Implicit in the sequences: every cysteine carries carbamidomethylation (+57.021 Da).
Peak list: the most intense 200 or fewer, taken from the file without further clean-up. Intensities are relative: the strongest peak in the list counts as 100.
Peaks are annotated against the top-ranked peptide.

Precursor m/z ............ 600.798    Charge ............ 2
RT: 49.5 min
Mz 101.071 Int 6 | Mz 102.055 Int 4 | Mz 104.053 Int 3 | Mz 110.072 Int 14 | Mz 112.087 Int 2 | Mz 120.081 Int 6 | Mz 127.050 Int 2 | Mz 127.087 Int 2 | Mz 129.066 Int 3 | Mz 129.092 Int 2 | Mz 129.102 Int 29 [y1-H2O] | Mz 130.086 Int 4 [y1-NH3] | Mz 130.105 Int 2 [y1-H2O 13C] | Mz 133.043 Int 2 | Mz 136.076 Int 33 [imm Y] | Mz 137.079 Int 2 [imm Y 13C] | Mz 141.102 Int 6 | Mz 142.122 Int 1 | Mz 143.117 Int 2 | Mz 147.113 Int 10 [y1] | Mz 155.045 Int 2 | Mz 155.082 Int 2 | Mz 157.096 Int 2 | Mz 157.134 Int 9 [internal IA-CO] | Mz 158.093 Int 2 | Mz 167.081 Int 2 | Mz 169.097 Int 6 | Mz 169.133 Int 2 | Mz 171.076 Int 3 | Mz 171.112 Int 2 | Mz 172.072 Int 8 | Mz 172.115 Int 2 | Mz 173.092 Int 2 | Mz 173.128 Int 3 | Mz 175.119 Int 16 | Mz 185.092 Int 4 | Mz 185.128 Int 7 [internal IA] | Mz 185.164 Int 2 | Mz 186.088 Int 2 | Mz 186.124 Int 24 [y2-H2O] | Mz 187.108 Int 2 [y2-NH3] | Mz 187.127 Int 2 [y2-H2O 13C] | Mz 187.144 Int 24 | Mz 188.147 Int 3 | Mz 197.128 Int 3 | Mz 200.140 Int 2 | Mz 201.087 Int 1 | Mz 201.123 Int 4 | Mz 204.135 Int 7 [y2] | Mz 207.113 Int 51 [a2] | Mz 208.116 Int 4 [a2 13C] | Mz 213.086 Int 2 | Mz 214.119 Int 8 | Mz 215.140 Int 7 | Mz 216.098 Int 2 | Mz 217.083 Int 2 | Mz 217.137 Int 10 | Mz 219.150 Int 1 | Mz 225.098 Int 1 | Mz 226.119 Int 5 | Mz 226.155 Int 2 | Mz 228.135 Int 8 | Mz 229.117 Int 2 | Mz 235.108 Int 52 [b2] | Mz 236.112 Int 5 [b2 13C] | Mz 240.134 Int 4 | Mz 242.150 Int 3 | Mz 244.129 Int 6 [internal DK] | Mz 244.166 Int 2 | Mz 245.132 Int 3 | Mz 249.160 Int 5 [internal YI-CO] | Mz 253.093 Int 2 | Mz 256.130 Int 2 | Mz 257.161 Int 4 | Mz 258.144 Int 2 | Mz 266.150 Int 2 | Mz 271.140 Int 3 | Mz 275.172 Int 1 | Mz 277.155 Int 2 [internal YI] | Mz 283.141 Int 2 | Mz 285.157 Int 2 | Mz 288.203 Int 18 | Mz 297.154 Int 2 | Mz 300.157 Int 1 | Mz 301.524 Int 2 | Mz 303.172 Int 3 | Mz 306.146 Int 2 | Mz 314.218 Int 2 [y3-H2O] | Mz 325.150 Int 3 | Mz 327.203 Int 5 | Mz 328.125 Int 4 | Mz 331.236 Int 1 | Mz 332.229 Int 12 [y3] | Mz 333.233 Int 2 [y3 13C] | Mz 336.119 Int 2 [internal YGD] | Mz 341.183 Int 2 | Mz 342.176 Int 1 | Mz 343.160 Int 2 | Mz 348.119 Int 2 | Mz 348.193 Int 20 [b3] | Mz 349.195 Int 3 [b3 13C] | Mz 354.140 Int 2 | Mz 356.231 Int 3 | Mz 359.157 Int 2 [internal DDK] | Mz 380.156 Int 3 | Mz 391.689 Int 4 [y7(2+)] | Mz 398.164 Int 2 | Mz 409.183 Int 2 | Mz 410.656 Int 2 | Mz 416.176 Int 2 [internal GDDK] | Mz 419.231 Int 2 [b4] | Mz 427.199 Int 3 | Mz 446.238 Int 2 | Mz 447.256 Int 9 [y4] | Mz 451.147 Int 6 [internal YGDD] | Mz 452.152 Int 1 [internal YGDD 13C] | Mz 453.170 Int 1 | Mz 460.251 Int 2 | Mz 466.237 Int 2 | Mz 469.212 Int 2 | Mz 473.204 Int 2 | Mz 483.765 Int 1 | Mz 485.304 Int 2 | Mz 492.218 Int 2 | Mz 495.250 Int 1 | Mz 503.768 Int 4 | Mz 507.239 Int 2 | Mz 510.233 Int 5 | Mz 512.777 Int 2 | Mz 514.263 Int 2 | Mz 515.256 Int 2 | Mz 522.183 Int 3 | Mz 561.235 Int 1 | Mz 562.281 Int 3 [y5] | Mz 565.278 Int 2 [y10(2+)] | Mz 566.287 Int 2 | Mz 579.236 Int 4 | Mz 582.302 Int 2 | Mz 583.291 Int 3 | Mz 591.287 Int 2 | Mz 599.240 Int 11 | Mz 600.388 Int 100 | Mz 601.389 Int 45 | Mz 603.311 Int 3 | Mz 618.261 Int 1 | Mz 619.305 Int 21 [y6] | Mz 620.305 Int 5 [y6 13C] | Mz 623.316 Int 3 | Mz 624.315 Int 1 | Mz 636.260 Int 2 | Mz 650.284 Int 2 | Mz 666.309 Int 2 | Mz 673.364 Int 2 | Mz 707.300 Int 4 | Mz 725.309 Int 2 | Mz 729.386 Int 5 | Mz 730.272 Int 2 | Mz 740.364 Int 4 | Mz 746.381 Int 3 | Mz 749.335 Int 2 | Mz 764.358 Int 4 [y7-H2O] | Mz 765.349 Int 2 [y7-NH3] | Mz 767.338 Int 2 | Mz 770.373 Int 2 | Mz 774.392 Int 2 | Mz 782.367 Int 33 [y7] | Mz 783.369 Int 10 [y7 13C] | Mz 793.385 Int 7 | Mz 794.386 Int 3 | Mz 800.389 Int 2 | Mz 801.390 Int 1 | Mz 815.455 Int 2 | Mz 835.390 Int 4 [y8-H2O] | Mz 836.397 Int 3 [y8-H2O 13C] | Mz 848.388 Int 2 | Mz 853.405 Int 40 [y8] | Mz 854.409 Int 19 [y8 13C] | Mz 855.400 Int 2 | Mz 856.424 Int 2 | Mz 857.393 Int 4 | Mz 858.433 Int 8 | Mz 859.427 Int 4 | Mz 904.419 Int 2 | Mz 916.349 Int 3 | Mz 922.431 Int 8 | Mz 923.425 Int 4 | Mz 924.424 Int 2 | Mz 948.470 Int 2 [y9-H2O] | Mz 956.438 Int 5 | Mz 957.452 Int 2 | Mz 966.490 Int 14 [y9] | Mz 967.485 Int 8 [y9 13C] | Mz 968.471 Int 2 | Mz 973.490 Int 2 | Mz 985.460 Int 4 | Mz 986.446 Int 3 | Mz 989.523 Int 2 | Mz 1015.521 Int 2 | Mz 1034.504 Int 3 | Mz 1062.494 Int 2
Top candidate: AYIAYGDDKGK (0.99)
Chemical formula: C54H81N13O18
Calculated mass: 1199.5823 Da
Matched intensity: 44%
Cleavages seen: 10 of 10
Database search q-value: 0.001
Observed mass: 1199.581 Da
Order not fixed by the main ion series: none

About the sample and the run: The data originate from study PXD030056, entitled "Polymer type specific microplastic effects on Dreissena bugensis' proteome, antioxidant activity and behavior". Source species: Dreissena rostriformis bugensis. Proteins were digested with trypsin. For these measurements the instrument was Q Exactive HF-X.